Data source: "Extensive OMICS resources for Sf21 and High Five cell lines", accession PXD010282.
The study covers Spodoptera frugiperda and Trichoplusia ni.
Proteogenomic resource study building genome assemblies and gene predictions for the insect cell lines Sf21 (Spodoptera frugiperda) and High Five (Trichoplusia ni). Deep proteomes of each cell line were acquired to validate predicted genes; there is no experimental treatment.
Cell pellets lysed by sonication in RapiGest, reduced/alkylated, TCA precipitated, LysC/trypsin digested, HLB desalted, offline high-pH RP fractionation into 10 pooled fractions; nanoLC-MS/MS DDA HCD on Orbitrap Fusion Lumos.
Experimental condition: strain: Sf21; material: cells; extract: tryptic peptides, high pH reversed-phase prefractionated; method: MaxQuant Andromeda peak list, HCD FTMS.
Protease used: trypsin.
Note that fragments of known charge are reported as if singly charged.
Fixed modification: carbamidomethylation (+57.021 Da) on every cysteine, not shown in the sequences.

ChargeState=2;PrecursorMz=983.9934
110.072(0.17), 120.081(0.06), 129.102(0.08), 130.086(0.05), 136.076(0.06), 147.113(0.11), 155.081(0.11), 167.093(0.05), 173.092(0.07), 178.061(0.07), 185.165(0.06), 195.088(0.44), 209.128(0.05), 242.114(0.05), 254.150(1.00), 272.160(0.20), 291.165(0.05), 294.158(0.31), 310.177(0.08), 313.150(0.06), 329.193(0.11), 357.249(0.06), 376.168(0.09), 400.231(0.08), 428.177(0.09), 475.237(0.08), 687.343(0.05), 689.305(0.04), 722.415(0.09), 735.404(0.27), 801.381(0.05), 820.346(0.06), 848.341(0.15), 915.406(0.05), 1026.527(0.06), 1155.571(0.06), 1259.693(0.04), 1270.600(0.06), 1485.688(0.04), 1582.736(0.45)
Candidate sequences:
  ATVIPGSADETW[Trp->Kynurenin]PQSIYK, probability 90%
Modified residues: oxidation to kynurenine on W12; Chemical formula: C88H135N21O30; Monoisotopic mass: 1965.9684 Da; Matched intensity: 57%; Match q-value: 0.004; Protein: Neurochondrin homolog (LOC118275878, A0A2H1V7M8); Measured neutral mass: 1965.972 Da; Order taken from the database: A1-T2, G6-A8, T11-W12, P13-I16
Annotated peaks:
129.102: y1-H2O
130.086: y1-NH3
136.076: immonium Y
147.113: y1
155.081: b2-H2O
173.092: b2
242.114: PGS internal
254.150: b3-H2O
272.160: b3
310.177: y2
313.150: PQS internal
428.177: PGSAD internal
735.404: y6
1026.527: y8
1155.571: y9
1270.600: y10
1485.688: y13
1582.736: y14